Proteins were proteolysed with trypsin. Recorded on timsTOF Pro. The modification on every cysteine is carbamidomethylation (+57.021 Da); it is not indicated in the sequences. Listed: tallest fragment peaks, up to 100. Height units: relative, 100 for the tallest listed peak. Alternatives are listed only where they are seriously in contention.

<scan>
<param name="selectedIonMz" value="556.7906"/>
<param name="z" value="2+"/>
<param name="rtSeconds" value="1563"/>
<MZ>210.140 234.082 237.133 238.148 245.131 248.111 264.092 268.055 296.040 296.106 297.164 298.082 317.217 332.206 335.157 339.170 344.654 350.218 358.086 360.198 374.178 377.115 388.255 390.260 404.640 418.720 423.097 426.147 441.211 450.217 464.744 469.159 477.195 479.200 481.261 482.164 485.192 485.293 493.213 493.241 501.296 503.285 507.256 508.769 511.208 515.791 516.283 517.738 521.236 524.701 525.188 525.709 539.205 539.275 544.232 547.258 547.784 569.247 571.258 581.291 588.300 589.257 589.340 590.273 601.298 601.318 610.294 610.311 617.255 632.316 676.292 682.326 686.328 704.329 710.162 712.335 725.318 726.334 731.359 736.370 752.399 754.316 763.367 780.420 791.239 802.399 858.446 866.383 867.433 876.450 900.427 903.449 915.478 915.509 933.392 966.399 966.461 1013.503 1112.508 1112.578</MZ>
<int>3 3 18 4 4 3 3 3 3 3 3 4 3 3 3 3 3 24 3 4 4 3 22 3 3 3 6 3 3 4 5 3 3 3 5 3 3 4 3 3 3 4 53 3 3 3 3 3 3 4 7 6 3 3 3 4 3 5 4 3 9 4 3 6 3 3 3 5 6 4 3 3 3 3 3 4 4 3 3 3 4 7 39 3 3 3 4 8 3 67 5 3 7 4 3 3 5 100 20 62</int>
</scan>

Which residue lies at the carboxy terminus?
Lysine, i.e. K.

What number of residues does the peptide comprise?
It has 10 residues.

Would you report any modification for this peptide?
Nope.

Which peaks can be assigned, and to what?
237.133 b2, 245.131 int LM, 317.217 y3, 332.206 b3-H2O, 350.218 b3, 388.255 y4, 481.261 b4, 503.285 y5, 507.256 y9²⁺, 547.784 precursor-H2O²⁺, 610.294 b5, 632.316 y6, 725.318 b6, 763.367 y7, 858.446 y8-H2O, 876.450 y8, 966.461 b9, 1013.503 y9, 1112.578 precursor

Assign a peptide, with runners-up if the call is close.
VHLMEDAGLK
How sure: 0.99

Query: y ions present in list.
y3, y4, y5, y6, y7, y8 and y9.

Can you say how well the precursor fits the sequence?
The theoretical value, m/z 556.7921, yields a relative error of -2.6 ppm.